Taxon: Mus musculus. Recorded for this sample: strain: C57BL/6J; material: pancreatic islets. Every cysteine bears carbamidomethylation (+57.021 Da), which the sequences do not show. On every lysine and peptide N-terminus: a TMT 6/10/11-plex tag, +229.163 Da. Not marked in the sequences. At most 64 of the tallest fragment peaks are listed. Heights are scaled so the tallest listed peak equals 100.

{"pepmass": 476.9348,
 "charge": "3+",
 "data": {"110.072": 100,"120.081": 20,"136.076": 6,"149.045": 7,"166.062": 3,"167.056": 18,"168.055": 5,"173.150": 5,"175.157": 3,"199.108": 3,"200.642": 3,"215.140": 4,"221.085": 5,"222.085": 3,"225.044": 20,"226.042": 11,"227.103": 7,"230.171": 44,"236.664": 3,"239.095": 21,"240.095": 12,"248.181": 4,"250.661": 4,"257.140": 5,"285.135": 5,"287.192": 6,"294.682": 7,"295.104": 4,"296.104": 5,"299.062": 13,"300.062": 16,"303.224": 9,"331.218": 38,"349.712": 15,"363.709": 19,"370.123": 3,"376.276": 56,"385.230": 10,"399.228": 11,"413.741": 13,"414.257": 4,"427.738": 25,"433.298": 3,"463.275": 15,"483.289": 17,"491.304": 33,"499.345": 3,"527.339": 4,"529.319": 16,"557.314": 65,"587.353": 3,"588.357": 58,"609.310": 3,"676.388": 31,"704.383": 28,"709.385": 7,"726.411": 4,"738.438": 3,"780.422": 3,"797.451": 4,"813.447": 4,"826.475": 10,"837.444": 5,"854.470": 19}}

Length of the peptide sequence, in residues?
Its length is 8 residues.

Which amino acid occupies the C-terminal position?
K = lysine.

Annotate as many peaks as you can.
376.28  y_1
491.30  y_2
588.36  y_3
294.68  y_3^2
331.22  b_1
557.31  b_3
704.38  b_4
303.22  a_1
529.32  a_3
676.39  a_4
199.11  internal-PE-28
227.10  internal-PE
257.14  internal-FH-28
285.14  internal-FH
110.07  imm(H)
120.08  imm(F)
230.17  intact tag

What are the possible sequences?
1) TPEFHPN(deam)K (confidence 99%)